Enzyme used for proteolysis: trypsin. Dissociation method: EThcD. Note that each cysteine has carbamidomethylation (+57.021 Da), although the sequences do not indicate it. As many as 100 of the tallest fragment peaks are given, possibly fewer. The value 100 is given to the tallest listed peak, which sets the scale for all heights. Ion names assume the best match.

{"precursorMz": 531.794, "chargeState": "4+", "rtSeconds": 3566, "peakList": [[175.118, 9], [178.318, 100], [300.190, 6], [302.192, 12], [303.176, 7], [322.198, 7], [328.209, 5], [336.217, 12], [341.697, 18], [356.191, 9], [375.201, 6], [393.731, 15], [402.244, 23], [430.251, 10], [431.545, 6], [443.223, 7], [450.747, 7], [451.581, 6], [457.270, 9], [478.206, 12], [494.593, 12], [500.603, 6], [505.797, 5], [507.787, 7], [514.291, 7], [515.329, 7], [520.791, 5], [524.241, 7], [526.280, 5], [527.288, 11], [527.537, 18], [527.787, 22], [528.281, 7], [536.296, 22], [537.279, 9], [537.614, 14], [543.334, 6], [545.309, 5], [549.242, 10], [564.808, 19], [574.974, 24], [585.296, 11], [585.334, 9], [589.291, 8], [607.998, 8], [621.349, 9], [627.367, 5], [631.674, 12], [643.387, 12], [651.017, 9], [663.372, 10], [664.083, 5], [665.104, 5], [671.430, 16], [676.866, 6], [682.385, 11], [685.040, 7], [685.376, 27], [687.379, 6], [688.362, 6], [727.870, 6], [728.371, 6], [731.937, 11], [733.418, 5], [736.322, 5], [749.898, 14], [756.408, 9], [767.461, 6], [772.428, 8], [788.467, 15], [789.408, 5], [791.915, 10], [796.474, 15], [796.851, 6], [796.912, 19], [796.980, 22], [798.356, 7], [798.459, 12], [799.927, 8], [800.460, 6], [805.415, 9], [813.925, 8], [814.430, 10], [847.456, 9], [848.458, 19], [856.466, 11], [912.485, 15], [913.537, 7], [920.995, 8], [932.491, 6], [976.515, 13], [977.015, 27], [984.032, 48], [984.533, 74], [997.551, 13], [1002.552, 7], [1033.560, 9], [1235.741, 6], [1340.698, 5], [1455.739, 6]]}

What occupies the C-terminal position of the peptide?
Arginine, R.

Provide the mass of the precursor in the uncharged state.
The value is 2123.147 Da, the product of (m/z − 1.00728) and 4.

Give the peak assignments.
y1+ 175.118
c2+ 302.192
y2+ 303.176
y5++ 322.198
c5++ 336.217
GGLQ internal 356.191
c6++ 393.731
y3+ 402.244
c3+ 430.251
y7++ 450.747
b12+++ 451.581
b13+++ 494.593
c8++ 507.787
y4+ 515.329
parent-H2O++++ 527.288
parent-NH3++++ 527.537
b9++ 527.787
z14+++ 528.281
c9++ 536.296
b14+++ 537.279
b14+++ isotope 537.614
c4+ 543.334
c10++ 564.808
b15+++ 574.974
b16+++ 607.998
c11++ 621.349
z5+ 627.367
y5+ 643.387
c5+ 671.430
b12++ 676.866
c12++ 685.376
z13++ 727.870
z13++ isotope 728.371
c13++ 749.898
z6+ 756.408
y6+ 772.428
z14++ 791.915
y14++ 799.927
b14++ 805.415
c14++ 813.925
c14++ isotope 814.430
y15-H2O++ 847.456
z15++ 848.458
y15++ 856.466
z16++ 912.485
z17++ 976.515
z17++ isotope 977.015
c17++ 984.032
y17++ 984.533
z13+H+ 1455.739

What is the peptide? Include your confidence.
{"RQQLKDEVGGLQEQLVQR": 0.99}

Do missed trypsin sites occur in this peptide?
Count: 2. Location: after R1 and K5.